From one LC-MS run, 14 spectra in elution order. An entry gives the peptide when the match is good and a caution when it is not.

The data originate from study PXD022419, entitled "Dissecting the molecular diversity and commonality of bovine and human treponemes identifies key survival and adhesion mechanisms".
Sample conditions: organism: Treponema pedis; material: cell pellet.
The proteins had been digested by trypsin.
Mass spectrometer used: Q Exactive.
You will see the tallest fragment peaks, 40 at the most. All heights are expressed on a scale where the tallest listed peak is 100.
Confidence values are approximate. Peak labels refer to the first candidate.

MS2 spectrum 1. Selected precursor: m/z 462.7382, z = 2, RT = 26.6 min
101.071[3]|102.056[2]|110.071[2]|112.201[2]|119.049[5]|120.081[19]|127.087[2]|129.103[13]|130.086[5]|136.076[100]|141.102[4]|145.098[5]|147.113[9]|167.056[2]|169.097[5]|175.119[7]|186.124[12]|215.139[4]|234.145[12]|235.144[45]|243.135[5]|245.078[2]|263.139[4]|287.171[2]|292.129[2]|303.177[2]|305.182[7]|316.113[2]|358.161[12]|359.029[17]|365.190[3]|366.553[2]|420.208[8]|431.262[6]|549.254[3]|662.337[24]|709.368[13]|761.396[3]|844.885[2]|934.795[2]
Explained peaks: 147.113 y1 | 234.145 y2 | 305.182 y3 | 420.208 y4 | 549.254 y5 | 662.337 y6 | 761.396 y7 | 263.139 b2 | 129.103 y1-H2O | 130.086 y1-NH3 | 287.171 y3-H2O | 235.144 a2 | 215.139 internal LE-CO | 243.135 internal LE | 245.078 internal ED | 316.113 internal EDA | 358.161 internal LED | 102.056 E immonium | 136.076 Y immonium
Top candidate: YVLEDASK
Confidence in the match: 0.99
Molecular formula: C41H65N9O15 | Calculated mass: 923.4600 Da | Matched intensity: 69% | Source protein: Uncharacterized protein (TPE_0042, S5ZR86) | Measured neutral mass: 923.462 Da

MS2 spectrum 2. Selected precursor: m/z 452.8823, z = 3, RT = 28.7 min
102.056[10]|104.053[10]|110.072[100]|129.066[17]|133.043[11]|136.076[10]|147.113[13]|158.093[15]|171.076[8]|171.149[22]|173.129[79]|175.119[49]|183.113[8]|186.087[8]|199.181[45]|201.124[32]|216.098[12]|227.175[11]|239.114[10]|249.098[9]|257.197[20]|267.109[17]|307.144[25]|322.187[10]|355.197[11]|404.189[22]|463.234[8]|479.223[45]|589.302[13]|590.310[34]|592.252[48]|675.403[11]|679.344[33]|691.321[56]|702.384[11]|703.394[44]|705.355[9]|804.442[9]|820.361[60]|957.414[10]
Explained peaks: 175.119 y1 | 404.189 y3 | 592.252 y5 | 691.321 y6 | 820.361 y7 | 957.414 y8 | 216.098 b2 | 158.093 y1-NH3 | 186.087 internal NA | 239.114 internal HE-CO | 249.098 internal HE-H2O | 267.109 internal HE | 322.187 internal ALH | 102.056 E immonium | 104.053 M immonium | 110.072 H immonium
Top candidate: TNALHEVGMNDR
Confidence in the match: 0.99
Molecular formula: C54H89N19O20S | Calculated mass: 1355.6252 Da | Matched intensity: 46% | Source protein: Bifunctional protein FolD (folD, S5ZWL1) | Measured neutral mass: 1355.625 Da

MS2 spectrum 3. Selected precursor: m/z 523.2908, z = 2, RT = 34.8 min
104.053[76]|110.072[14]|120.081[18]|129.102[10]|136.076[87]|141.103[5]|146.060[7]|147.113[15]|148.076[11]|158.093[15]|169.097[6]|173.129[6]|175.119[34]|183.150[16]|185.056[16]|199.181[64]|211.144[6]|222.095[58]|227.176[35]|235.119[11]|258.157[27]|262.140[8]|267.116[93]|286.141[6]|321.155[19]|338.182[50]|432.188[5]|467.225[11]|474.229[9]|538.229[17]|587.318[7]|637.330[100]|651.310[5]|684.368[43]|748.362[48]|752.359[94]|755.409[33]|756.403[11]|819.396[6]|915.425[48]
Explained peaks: 175.119 y1 | 538.229 y4 | 651.310 y5 | 748.362 y6 | 819.396 y7 | 227.176 b2 | 158.093 y1-NH3 | 258.157 y2-CH4SO | 474.229 y4-CH4SO | 587.318 y5-CH4SO | 684.368 y6-CH4SO | 199.181 a2 | 104.053 M immonium
Top candidate: IIAPITDM[+15.9949]R
Confidence in the match: 0.99
Molecular formula: C45H80N12O14S | Calculated mass: 1044.5638 Da | Matched intensity: 34% | Source protein: Zn-dependent protease (TPE_1903, S5ZP27) | Measured neutral mass: 1044.567 Da

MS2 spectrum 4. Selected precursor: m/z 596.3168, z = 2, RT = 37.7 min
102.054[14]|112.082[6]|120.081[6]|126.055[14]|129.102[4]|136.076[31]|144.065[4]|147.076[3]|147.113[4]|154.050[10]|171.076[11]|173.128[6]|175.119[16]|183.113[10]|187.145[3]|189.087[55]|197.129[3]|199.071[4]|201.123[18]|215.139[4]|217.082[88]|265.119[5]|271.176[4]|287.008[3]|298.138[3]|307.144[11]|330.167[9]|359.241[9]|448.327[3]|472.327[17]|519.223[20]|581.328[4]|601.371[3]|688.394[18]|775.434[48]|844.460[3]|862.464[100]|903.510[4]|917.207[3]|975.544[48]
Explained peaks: 175.119 y1 | 359.241 y3 | 472.327 y4 | 601.371 y5 | 688.394 y6 | 775.434 y7 | 862.464 y8 | 975.544 y9 | 217.082 b2 | 330.167 b3 | 271.176 y2-NH3 | 844.460 y8-H2O | 199.071 b2-H2O | 189.087 a2 | 173.128 internal LS-CO | 183.113 internal LS-H2O | 201.123 internal LS | 102.054 E immonium
Top candidate: SELSSSELALR
Confidence in the match: 0.99
Molecular formula: C49H86N14O20 | Calculated mass: 1190.6143 Da | Matched intensity: 75% | Source protein: HPr kinase/phosphorylase (hprK, S6A2R6) | Measured neutral mass: 1190.619 Da

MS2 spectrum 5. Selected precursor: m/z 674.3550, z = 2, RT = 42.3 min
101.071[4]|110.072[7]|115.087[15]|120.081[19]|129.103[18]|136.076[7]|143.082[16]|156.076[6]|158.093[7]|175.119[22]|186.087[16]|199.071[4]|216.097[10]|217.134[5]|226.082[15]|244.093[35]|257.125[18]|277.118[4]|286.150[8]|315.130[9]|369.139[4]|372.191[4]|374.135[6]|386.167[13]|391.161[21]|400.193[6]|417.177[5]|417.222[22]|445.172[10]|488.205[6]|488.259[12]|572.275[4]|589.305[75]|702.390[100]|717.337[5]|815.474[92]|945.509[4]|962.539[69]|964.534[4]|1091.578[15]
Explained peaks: 175.119 y1 | 417.222 y4 | 488.259 y5 | 589.305 y6 | 702.390 y7 | 815.474 y8 | 962.539 y9 | 1091.578 y10 | 143.082 b2 | 257.125 b3 | 386.167 b4 | 158.093 y1-NH3 | 286.150 y2-NH3 | 400.193 y4-NH3 | 572.275 y6-NH3 | 945.509 y9-NH3 | 369.139 b4-NH3 | 115.087 a2 | 186.087 internal AN | 216.097 internal NE-CO | 226.082 internal NE-H2O | 244.093 internal NE | 277.118 internal EF | 315.130 internal ANE | 391.161 internal NEF | 101.071 Q immonium | 120.081 F immonium
Top candidate: AANEFLLTAGGQR
Confidence in the match: 0.99
Molecular formula: C58H94N18O19 | Calculated mass: 1346.6943 Da | Matched intensity: 88% | Source protein: Selenide, water dikinase (selD, S5ZX76) | Measured neutral mass: 1346.695 Da

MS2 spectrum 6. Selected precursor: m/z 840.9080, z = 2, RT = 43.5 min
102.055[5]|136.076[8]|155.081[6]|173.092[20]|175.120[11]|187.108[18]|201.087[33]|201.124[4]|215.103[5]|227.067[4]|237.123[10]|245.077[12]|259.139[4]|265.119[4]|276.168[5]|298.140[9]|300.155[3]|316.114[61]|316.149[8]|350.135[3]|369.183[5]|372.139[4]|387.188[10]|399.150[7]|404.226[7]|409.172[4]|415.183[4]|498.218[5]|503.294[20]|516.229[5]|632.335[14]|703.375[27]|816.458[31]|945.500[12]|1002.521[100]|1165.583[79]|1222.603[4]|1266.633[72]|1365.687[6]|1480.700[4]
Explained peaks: 175.120 y1 | 276.168 y2 | 404.226 y3 | 503.294 y4 | 632.335 y5 | 703.375 y6 | 816.458 y7 | 945.500 y8 | 1002.521 y9 | 1165.583 y10 | 1266.633 y11 | 201.087 b2 | 316.114 b3 | 415.183 b4 | 516.229 b5 | 259.139 y2-NH3 | 498.218 b5-H2O | 173.092 a2 | 387.188 a4 | 187.108 internal DV-CO | 201.124 internal VT | 215.103 internal DV | 227.067 internal ED-H2O | 237.123 internal TY-CO | 245.077 internal ED | 265.119 internal TY | 298.140 internal DVT-H2O | 300.155 internal GEL | 316.149 internal DVT | 350.135 internal YGE | 102.055 E immonium | 136.076 Y immonium
Top candidate: AEDVTYGELAEVQTR
Confidence in the match: 0.99
Molecular formula: C71H113N19O28 | Calculated mass: 1679.8002 Da | Matched intensity: 94% | Source protein: V-type ATP synthase beta chain (atpB, S5ZNT7) | Measured neutral mass: 1679.801 Da

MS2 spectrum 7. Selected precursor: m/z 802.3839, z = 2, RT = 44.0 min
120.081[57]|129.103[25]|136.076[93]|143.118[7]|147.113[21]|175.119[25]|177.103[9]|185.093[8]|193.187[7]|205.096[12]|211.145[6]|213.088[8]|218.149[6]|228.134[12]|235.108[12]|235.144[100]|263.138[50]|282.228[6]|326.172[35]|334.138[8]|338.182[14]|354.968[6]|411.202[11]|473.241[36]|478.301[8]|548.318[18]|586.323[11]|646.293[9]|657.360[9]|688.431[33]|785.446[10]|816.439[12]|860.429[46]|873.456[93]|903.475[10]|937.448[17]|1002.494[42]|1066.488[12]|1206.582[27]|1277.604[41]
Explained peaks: 175.119 y1 | 338.182 y2 | 548.318 y4 | 937.448 y8 | 1066.488 y9 | 263.138 b2 | 816.439 y7-CH4SO | 873.456 y8-CH4SO | 1002.494 y9-CH4SO | 1206.582 y11-CH4SO | 235.144 a2 | 334.138 internal GFE | 120.081 F immonium | 136.076 Y immonium
Top candidate: VYAGFEGGQM[+15.9949]PLYR
Confidence in the match: 0.90
Molecular formula: C73H106N18O21S | Calculated mass: 1602.7501 Da | Matched intensity: 58% | Source protein: Large ribosomal subunit protein uL15 (rplO, S6A256) | Measured neutral mass: 1602.753 Da

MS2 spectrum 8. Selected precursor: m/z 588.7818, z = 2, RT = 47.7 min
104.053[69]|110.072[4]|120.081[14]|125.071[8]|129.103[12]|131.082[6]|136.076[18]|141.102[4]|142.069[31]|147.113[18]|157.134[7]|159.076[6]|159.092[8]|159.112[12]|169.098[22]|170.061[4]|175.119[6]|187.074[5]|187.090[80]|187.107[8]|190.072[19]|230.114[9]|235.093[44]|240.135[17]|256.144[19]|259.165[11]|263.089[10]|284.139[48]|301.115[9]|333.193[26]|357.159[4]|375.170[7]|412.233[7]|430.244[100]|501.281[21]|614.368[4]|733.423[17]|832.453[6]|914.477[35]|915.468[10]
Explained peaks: 147.113 y1 | 333.193 y2 | 430.244 y3 | 501.281 y4 | 614.368 y5 | 914.477 y9 | 263.089 b2 | 129.103 y1-H2O | 412.233 y3-H2O | 235.093 a2 | 141.102 internal AP-CO | 159.076 internal GE-CO | 169.098 internal AP | 187.074 internal GE | 256.144 internal PW-CO | 284.139 internal PW | 301.115 internal GGGE | 104.053 M immonium | 159.092 W immonium
Top candidate: MMGGGELAPWK
Confidence in the match: 0.99
Molecular formula: C52H81N13O14S2 | Calculated mass: 1175.5467 Da | Matched intensity: 61% | Source protein: Hemin-binding protein B (hbpB, S5ZS42) | Measured neutral mass: 1175.549 Da

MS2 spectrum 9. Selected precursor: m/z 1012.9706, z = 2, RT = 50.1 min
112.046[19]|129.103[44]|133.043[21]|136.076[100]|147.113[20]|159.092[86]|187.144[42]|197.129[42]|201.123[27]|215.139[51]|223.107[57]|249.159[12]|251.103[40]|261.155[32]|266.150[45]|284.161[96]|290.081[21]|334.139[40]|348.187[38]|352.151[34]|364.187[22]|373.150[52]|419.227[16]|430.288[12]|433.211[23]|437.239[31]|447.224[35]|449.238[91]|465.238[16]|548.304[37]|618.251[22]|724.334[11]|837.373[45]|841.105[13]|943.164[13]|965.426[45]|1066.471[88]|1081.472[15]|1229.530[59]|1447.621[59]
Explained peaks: 147.113 y1 | 261.155 y2 | 348.187 y3 | 449.238 y4 | 548.304 y5 | 837.373 y7 | 965.426 y9 | 1066.471 y10 | 1229.530 y11 | 1447.621 y13 | 215.139 b2 | 465.238 b4 | 129.103 y1-H2O | 197.129 b2-H2O | 284.161 b3-H2O | 447.224 b4-H2O | 187.144 a2 | 437.239 a4 | 201.123 internal LS | 223.107 internal SY-CO | 251.103 internal SY | 290.081 internal C[+57.0215]E | 334.139 internal TSY-H2O | 352.151 internal TSY | 364.187 internal SYL | 133.043 C(cam) immonium | 136.076 Y immonium
Top candidate: ITSYLSMYTGAC[+57.0215]EVTSNK
Confidence in the match: 0.99
Molecular formula: C86H137N21O31S2 | Calculated mass: 2023.9231 Da | Matched intensity: 78% | Source protein: (Fe-S)-binding protein (TPE_1245, S5ZU81) | Measured neutral mass: 2023.927 Da

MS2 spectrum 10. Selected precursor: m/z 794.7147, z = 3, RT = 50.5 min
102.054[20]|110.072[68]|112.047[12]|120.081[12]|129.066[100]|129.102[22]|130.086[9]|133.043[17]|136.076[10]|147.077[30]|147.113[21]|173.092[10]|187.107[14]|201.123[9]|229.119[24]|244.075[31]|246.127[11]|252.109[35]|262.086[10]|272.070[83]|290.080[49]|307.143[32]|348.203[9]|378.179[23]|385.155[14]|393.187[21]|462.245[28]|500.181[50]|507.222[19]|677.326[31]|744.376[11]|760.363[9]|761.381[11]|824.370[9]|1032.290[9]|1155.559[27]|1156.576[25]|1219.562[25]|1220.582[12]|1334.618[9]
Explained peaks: 147.113 y1 | 307.143 y2 | 378.179 y3 | 507.222 y4 | 677.326 y6 | 290.080 b2 | 129.102 y1-H2O | 130.086 y1-NH3 | 760.363 y7-CH4SO | 272.070 b2-H2O | 385.155 b3-H2O | 500.181 b4-H2O | 102.054 a1 | 262.086 a2 | 201.123 internal ID-CO | 229.119 internal ID | 252.109 internal HN | 348.203 internal PLH | 462.245 internal PLHN | 110.072 H immonium | 133.043 C(cam) immonium
Top candidate: EC[+57.0215]IDLAPLHNPANIM[+15.9949]GIEAC[+57.0215]K
Confidence in the match: 0.90
Molecular formula: C100H164N28O33S3 | Calculated mass: 2381.1178 Da | Matched intensity: 60% | Source protein: Acetate kinase (ackA, S5ZP21) | Measured neutral mass: 2381.122 Da

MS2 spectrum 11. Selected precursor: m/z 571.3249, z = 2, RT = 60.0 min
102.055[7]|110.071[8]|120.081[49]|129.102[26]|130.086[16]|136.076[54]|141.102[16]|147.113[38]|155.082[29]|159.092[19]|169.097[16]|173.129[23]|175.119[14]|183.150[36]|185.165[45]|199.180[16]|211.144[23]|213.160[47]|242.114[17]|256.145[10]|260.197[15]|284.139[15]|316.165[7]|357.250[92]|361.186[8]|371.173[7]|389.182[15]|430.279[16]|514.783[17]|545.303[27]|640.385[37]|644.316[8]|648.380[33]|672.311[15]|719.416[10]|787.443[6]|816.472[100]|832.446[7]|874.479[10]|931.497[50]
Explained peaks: 147.113 y1 | 260.197 y2 | 357.250 y3 | 640.385 y5 | 787.443 y6 | 874.479 y7 | 931.497 y8 | 514.783 y9++ | 211.144 b2 | 129.102 y1-H2O | 130.086 y1-NH3 | 183.150 a2 | 155.082 internal PG | 242.114 internal PGS | 256.145 internal PW-CO | 284.139 internal PW | 389.182 internal PGSF | 672.311 internal PGSFPW | 120.081 F immonium | 159.092 W immonium
Top candidate: LPGSFPWPLK
Confidence in the match: 0.99
Molecular formula: C58H84N12O12 | Calculated mass: 1140.6332 Da | Matched intensity: 53% | Source protein: Endonuclease/exonuclease/phosphatase familyprotein (TPE_0469, S5ZSB1) | Measured neutral mass: 1140.635 Da

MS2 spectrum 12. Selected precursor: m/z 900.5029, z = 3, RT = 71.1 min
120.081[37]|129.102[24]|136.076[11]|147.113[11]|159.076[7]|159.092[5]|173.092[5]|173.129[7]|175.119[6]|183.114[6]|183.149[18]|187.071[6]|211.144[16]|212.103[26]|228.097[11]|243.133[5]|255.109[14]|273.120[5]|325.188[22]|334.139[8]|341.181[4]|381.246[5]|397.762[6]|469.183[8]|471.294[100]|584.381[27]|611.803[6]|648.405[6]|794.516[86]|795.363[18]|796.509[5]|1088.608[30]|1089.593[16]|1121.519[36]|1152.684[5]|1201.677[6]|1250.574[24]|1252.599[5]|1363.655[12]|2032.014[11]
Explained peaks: 147.113 y1 | 471.294 y4 | 584.381 y5 | 794.516 y7 | 397.762 y7++ | 273.120 b4 | 129.102 y1-H2O | 255.109 b4-H2O | 159.076 internal AS | 173.092 internal AT | 183.149 internal LP-CO | 211.144 internal LP | 212.103 internal PN | 243.133 internal IE | 325.188 internal LPN | 648.405 internal PILPNI | 136.076 Y immonium
Top candidate: GGASIEESYDKLILATGSLPILPNIK
Confidence in the match: 0.90
Molecular formula: C122H203N29O39 | Calculated mass: 2698.4793 Da | Matched intensity: 58% | Source protein: NADH oxidase (TPE_0842, S5ZYX1) | Measured neutral mass: 2698.487 Da

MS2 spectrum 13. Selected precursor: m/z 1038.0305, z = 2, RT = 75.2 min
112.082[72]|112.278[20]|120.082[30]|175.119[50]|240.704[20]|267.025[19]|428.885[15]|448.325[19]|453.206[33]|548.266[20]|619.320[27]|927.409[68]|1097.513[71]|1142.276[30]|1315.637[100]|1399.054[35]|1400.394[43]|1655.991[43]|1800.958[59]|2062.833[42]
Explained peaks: 175.119 y1 | 453.206 y3 | 927.409 y7 | 1097.513 y9 | 1315.637 y11 | 548.266 b5 | 120.082 F immonium
Top candidate: LTGEFIVAFAVPVYDYDR
Confidence in the match: 0.90
Molecular formula: C99H143N21O28 | Calculated mass: 2074.0411 Da | Matched intensity: 46% | Source protein: Methyl-accepting chemotaxis protein (TPE_1979, S6A117) | Measured neutral mass: 2074.046 Da

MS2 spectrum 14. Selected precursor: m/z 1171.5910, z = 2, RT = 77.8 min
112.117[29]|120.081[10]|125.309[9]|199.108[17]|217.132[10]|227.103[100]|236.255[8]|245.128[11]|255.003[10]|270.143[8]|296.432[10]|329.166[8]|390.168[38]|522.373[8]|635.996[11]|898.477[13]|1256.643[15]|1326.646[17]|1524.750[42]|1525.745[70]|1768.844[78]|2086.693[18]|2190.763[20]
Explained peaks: 898.477 y7 | 1326.646 y11 | 1524.750 y13 | 120.081 F immonium | 1525.745 y13 M+1
Top candidate: LAPEYPFPTALEDLYNVYAR
Confidence in the match: 0.60
Not ruled out: another sequence or form [0.40]
Measured neutral mass: 2341.167 Da